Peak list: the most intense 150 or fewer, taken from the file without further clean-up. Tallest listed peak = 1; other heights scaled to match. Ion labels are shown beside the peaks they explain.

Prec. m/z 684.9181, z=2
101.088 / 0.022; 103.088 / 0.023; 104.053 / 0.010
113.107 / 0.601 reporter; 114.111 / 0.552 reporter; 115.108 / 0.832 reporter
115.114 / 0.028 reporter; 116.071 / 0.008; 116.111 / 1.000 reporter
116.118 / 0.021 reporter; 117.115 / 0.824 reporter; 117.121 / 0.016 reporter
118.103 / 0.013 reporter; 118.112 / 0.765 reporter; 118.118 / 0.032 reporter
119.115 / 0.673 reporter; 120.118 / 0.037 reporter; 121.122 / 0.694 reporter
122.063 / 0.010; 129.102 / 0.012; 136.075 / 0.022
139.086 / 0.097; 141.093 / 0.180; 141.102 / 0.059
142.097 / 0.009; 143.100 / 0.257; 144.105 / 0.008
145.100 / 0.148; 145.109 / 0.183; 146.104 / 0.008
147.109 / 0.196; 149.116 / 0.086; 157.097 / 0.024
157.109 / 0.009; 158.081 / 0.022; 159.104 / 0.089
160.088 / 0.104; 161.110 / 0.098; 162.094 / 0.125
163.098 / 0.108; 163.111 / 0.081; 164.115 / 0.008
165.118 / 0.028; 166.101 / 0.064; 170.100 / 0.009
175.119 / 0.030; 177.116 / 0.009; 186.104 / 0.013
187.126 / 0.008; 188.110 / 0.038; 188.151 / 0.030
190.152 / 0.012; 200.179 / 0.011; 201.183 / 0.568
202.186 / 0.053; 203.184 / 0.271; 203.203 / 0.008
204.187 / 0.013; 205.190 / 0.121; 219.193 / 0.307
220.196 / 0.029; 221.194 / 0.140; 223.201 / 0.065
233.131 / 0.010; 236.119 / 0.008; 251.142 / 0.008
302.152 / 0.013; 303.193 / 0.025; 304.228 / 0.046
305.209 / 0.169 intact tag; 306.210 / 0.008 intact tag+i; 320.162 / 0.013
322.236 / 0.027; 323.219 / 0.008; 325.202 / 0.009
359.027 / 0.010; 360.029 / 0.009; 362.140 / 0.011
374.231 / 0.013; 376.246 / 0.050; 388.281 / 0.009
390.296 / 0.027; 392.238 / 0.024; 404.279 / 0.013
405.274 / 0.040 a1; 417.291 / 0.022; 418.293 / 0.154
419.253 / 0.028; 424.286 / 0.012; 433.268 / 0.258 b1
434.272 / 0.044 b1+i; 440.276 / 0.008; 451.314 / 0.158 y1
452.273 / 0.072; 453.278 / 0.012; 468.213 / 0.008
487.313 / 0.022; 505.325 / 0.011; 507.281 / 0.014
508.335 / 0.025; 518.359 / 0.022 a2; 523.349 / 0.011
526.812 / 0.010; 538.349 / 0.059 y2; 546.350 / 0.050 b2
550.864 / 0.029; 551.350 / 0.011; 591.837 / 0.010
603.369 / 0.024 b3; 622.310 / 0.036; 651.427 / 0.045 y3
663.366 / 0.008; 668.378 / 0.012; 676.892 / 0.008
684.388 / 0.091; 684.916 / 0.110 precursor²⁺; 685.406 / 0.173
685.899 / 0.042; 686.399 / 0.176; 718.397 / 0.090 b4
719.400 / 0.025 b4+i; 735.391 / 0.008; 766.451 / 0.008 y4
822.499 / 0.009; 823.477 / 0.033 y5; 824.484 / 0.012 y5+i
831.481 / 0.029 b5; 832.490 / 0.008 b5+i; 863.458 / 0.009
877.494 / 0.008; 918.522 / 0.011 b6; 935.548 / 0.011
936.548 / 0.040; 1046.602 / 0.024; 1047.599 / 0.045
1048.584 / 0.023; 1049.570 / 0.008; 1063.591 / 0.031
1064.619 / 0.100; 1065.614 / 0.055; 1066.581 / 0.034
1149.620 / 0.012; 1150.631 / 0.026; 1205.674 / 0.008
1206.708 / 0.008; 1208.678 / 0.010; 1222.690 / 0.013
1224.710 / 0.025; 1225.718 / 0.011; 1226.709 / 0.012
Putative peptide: [iTRAQ8plex]-QLGN[Deamidated]LSK[iTRAQ8plex], fair, 70%

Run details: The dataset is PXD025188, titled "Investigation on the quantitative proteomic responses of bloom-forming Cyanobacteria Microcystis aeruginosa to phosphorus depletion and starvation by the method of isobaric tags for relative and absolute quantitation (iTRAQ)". Sample origin: Microcystis aeruginosa. Conditions of this sample: strain: FACHB-905; material: cells; medium: BG-11 with varied phosphorus; time: 7 days; mixed conditions: phosphorus 5.4 mg/L (2 replicates), 0.054 mg/L (3 replicates), 0 mg/L (3 replicates); fraction: SCX fraction 9. The protein sample was treated with trypsin for digestion. Measured on Q Exactive HF (HCD).